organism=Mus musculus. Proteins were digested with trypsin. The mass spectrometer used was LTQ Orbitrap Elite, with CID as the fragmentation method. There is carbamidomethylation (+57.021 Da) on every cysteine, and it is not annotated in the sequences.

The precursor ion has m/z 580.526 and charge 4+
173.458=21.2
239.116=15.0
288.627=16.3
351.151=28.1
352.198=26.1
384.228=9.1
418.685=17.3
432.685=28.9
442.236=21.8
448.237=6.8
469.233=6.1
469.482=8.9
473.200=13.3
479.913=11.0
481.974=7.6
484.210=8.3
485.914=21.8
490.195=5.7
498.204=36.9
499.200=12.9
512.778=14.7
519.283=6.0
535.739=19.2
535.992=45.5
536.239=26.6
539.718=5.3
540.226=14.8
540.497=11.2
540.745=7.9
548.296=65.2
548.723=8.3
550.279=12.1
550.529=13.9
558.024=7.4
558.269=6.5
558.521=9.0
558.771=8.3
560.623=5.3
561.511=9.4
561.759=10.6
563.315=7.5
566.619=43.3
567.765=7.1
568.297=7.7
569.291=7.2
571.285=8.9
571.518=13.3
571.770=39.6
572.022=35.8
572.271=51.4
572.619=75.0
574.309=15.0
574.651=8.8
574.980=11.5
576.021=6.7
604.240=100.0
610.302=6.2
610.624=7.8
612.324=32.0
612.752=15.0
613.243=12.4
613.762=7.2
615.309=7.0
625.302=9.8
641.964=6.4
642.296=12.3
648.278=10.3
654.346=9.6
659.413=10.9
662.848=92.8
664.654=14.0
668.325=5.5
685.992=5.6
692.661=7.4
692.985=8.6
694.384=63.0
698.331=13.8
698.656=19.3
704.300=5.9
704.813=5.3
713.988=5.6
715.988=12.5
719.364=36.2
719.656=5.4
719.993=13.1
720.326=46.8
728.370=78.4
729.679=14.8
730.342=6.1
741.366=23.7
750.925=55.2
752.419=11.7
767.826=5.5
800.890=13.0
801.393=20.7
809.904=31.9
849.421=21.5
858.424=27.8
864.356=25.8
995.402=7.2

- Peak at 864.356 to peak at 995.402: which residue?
  The distance between the peaks is 131.046, which fits the residue mass of methionine (M), 131.040.

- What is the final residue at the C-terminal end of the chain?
  Lysine, i.e. K.

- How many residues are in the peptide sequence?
  It contains 19 residues.

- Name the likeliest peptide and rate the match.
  {"NKDDMPYMTQAQEIHLQEK": "99%"}

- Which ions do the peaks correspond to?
  384.23 y6++; 512.78 y8++; 548.30 y9++; 612.32 y10++; 662.85 y11++; 442.24 y11+++; 728.37 y12++; 485.91 y12+++; 809.90 y13++; 858.42 y14++; 572.62 y14+++; 692.99 y17+++; 473.20 b4; 604.24 b5; 351.15 b6++; 864.36 b7; 432.69 b7++; 995.40 b8; 498.20 b8++; 548.72 b9++; 612.75 b10++; 648.28 b11++; 719.36 y12-H2O++; 800.89 y13-H2O++; 801.39 y13-NH3++; 849.42 y14-H2O++; 539.72 b9-H2O++; 767.83 b13-H2O++; 576.02 parent-H2O++++; 490.20 int KDDM

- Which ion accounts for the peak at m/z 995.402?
  The signal at m/z 995.402 is annotated b8: the first 8 residues (NKDDMPYM), charge 1+.

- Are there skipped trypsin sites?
  Missed cleavages: 1; C-terminal to K2.

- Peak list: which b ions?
  b4, b5, b6, b7, b8, b9, b10 and b11.